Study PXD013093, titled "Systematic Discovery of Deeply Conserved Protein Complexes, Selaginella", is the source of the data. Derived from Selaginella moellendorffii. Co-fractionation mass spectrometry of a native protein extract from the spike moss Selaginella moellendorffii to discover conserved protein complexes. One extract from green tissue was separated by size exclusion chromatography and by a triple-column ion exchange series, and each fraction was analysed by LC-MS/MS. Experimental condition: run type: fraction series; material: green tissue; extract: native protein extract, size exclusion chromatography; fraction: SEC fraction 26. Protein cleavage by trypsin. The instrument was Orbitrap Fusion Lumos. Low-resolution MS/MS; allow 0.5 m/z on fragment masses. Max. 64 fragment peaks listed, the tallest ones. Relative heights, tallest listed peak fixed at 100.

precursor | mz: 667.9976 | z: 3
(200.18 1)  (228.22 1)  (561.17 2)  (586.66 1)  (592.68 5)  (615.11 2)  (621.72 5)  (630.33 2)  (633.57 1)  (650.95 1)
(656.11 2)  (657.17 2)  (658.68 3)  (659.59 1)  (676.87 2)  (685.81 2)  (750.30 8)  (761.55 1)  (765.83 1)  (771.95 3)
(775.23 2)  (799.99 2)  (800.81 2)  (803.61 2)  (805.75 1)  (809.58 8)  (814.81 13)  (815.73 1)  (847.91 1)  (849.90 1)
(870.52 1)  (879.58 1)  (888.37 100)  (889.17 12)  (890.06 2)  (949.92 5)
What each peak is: [(621.72, "y12++"), (750.30, "y14++"), (888.37, "y16++"), (592.68, "y16+++"), (814.81, "y15++ or b15++")]
ID: NIFEEQPAGVFGHNSLSR 0.90
Formula: C88H132N26O28
Monoisotopic mass: 2000.9704 Da
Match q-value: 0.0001
Observed mass: 2000.971 Da
Residues whose order the peaks leave open: N1-I2, F3-E4, E5-Q6, P7-R18